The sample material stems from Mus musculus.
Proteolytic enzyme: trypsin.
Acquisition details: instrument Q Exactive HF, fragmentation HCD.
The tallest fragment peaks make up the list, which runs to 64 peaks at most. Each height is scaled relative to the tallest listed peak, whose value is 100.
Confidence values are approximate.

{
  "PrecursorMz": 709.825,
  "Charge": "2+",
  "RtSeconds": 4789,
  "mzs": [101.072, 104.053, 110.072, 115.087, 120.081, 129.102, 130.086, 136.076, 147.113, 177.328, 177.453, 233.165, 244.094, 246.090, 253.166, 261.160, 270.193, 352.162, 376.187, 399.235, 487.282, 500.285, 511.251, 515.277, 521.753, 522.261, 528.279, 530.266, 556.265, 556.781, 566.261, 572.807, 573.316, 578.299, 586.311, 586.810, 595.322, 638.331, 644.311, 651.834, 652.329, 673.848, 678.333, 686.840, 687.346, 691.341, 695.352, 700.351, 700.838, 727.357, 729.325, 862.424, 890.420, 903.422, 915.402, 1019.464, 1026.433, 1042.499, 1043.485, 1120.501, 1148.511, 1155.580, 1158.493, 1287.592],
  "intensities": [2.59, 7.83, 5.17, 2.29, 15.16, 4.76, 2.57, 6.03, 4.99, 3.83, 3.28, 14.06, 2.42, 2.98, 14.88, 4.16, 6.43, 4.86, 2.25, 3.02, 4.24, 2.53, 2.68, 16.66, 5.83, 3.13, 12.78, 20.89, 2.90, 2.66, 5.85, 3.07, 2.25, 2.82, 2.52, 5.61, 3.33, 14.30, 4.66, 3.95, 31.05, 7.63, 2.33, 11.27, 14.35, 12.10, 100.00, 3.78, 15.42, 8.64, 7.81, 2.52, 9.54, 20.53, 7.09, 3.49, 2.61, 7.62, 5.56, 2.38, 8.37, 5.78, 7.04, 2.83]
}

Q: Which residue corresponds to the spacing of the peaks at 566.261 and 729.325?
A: Difference 163.064, in line with tyrosine (Y) (residue mass 163.063).

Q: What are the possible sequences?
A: LFDQWYSNSMK (99%)

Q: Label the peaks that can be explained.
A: imm F at 120.081 | a2 at 233.165 | imm M at 104.053 | y6 at 729.325 | y7 at 915.402 | y9 at 1158.493 | imm Y at 136.076 | y5 at 566.261 | y1 at 147.113 | y1-H2O at 129.102 | b2 at 261.160 | y8-NH3 at 1026.433 | imm Q at 101.072 | y1-NH3 at 130.086 | b3 at 376.187

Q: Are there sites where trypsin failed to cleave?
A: No missed cleavages.

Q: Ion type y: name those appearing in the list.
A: y1, y5, y6, y7 and y9.